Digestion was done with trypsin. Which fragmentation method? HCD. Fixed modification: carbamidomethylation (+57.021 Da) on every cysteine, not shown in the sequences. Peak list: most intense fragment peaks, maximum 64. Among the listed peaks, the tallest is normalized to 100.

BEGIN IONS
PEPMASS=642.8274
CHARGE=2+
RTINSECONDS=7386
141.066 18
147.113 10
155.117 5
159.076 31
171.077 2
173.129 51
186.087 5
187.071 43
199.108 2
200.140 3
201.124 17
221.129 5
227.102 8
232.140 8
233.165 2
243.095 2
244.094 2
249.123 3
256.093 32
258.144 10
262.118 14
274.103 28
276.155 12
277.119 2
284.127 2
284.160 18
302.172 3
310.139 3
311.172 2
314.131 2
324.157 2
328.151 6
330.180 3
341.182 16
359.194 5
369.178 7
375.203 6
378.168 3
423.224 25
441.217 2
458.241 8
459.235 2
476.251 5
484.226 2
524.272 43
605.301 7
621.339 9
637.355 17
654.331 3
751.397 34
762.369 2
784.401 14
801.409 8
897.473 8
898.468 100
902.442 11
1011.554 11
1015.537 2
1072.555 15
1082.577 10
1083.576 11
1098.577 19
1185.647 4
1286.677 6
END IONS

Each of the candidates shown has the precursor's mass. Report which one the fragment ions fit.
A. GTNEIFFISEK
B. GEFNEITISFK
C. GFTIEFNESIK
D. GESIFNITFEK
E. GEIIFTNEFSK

Candidate D.

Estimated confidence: 0.99
Peak assignments: y1 at 147.11, y2 at 276.16, y3 at 423.22, y4 at 524.27, y5 at 637.36, y6 at 751.40, y7 at 898.47, y8 at 1011.55, y9 at 1098.58, b2 at 187.07, b3 at 274.10, y2-18 at 258.14, b3-18 at 256.09, b4-18 at 369.18, a2 at 159.08, internal SI-28 at 173.13, internal SI at 201.12, internal TF-28 at 221.13, internal TF at 249.12, internal FN at 262.12, internal FE at 277.12, internal IFN at 375.20, internal TFE at 378.17, internal FNIT at 476.25